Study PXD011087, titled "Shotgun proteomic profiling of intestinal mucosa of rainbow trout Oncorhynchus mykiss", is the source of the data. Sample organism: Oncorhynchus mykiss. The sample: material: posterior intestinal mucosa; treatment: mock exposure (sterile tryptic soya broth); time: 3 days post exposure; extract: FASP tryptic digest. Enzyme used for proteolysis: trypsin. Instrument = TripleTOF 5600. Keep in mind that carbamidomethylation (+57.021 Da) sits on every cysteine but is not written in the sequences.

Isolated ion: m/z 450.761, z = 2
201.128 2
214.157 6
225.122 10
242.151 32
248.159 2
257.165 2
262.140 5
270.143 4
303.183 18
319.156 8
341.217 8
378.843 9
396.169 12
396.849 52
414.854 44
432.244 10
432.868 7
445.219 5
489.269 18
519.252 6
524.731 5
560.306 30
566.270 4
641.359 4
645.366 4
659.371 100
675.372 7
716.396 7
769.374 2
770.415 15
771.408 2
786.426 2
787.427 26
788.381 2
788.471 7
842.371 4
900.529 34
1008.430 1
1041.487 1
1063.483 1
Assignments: y2 +DK at 262.140 | y3 +G at 319.156 | y4 +L at 432.244 | y5 +G at 489.269 | y6 +A at 560.306 | y7 +V at 659.371 | y8 +Q at 787.427 | b2 +IQ at 242.151 | b3 +V at 341.217 | y7-H2O at 641.359 | y8-NH3 at 770.415 | b2-NH3 at 225.122 | a2 at 214.157
Possible identities:
* IQVAGLGDK - 99%
Molecular formula: C39H69N11O13
Theoretical neutral mass: 899.5076 Da
Share of listed intensity explained: 52%
Cleavages seen: 7 of 8
Observed mass: 899.507 Da